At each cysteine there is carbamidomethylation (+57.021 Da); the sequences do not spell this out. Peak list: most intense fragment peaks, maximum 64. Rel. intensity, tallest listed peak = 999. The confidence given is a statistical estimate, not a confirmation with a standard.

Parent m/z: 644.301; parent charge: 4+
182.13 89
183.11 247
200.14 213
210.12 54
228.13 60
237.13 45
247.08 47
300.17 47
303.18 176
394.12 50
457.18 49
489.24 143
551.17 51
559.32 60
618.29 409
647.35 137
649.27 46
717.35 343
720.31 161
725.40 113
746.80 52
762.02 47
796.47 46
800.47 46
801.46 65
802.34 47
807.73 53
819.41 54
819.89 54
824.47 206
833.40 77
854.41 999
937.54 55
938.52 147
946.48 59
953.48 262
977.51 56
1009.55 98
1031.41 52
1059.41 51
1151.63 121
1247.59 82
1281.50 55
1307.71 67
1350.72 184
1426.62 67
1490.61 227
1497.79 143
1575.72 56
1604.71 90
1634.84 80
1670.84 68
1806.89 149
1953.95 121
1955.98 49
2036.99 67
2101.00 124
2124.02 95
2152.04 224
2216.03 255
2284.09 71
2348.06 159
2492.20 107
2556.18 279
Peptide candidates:
#1 QVMDM(ox)FGDHFGLNIVHVEGEQR (confidence 0.75)
#2 QVM(ox)DMFGDHFGLNIVHVEGEQR (confidence 0.25)
Ion assignments, taking the likeliest candidate: 200.14 (a2) | 210.12 (b2-H2O) | 228.13 (b2) | 237.13 (int(VH)) | 247.08 (int(MD)) | 303.18 (y2) | 457.18 (b4-NH3) | 489.24 (y4) | 618.29 (y5) | 647.35 (y11++) | 717.35 (y6) | 854.41 (y7) | 953.48 (y8) | 1059.41 (b9-H2O) | 1281.50 (b11) | 1350.72 (y12) | 1490.61 (b13-H2O) | 1497.79 (y13) | 1604.71 (b14-NH3) | 1634.84 (y14) | 1806.89 (y16) | 1953.95 (y17) | 2036.99 (y18-CH4SO) | 2101.00 (y18) | 2152.04 (y19-CH4SO) | 2216.03 (y19)

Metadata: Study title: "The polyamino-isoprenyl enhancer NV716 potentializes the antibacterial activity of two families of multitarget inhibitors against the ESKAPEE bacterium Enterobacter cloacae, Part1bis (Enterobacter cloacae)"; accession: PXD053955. The sample was obtained from Enterobacter cloacae. Experimental condition: strain: ATCC 23355; material: cell lysate; extract: streptavidin enrichment of click-labelled proteins. The sample was digested using trypsin. The data come from Q Exactive Plus. Peaks come from MaxQuant's processed lists, in which most multiply charged fragments are given as 1+.